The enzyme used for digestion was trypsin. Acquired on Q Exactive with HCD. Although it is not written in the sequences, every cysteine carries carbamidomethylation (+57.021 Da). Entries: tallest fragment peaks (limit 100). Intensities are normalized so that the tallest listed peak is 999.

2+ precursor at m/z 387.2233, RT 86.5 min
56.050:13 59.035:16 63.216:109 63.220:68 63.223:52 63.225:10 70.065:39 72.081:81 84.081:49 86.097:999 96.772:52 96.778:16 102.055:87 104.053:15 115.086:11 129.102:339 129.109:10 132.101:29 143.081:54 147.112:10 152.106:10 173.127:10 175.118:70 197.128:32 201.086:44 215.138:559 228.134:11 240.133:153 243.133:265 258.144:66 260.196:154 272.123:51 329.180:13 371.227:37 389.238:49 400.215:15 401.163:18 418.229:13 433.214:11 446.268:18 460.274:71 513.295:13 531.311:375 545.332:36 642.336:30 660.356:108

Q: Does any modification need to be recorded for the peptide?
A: Nope.

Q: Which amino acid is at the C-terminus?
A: Leucine or isoleucine, written L/I.

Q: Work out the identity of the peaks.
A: 132.101 [y1], 260.196 [y2], 389.238 [y3], 460.274 [y4], 531.311 [y5], 660.356 [y6], 243.133 [b2], 371.227 [y3-18], 215.138 [a2], 115.086 [AA-28 internal], 143.081 [AA internal], 201.086 [EA internal], 240.133 [EK-18 internal], 258.144 [EK internal], 272.123 [EAA internal], 329.180 [AEK internal], 400.215 [AAEK internal], 401.163 [EAAE internal], 84.081 [imm(K-17)], 86.097 [imm(L/I)], 102.055 [imm(E)]

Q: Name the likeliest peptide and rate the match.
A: LEAAEKL, probability 99%